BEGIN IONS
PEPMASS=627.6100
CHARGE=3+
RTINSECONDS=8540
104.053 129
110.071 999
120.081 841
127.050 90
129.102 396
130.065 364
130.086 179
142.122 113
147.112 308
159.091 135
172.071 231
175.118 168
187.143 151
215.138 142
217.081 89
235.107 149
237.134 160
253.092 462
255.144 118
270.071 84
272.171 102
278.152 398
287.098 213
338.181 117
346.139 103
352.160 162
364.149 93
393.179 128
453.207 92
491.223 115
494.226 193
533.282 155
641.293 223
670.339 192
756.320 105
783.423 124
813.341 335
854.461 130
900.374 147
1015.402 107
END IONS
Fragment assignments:
ion	m/z
y1 +K	147.112
y2 +M	278.152
y3 +D	393.179
y4 +T	494.226
y5 +F	641.293
y6 +D	756.320
y7 +G	813.341
y8 +S	900.374
y9 +D	1015.402
b2 +LT	215.138
b8++	491.223
y1-H2O	129.102
y1-NH3	130.086
a2	187.143
internal TD	217.081
internal VH	237.134
internal HD	253.092
internal TVH	338.181
internal DFT-H2O	346.139
internal VHD	352.160
internal DFT	364.149
internal TVHD	453.207
immonium M	104.053
immonium H	110.071
immonium F	120.081
immonium W	159.091
Matches:
1. LTVHDWNDSGDFTDMK - 99%
Chemical formula: C81H117N21O29S
Error: +1.9 ppm
Bond coverage: 10 of 15
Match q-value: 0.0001

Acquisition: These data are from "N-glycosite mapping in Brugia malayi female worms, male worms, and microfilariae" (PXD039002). Species: Brugia malayi. The sample: material: whole worms; time: adult male; treatment: PNGase F deglycosylation in 18O water; extract: total tryptic peptides (no enrichment). Enzymatic digestion was performed using trypsin. The mass spectrometer was Q Exactive.